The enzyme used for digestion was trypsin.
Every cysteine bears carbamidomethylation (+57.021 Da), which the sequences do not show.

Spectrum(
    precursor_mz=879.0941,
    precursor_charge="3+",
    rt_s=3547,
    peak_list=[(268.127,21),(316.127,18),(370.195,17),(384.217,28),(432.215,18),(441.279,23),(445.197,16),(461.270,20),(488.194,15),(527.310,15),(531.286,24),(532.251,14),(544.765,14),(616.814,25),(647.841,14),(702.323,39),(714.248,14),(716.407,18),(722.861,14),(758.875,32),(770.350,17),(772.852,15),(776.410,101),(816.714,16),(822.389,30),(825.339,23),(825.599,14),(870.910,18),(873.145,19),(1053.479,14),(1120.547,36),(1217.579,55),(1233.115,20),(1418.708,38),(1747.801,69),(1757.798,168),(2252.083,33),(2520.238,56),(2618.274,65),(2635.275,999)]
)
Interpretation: VAVNFGKENEEWLDDITVDDAKK [fairly confident]
Mods: none
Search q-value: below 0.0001
Measured neutral mass: 2634.260 Da
Stretches of unproven order: V1-A2, V3-N4, G6-K7, E8-E10, D14-I16, T17-D19, D20-K23
Peak assignments:
y4: 461.270
y7: 776.410
y11++: 616.814
y12: 1418.708
y19: 2252.083
y21++: 1233.115
y21+++: 822.389
b4: 384.217
b5: 531.286
b7: 716.407
b10++: 544.765
b11: 1217.579
b12++: 702.323
b13++: 758.875
precursor: 2635.275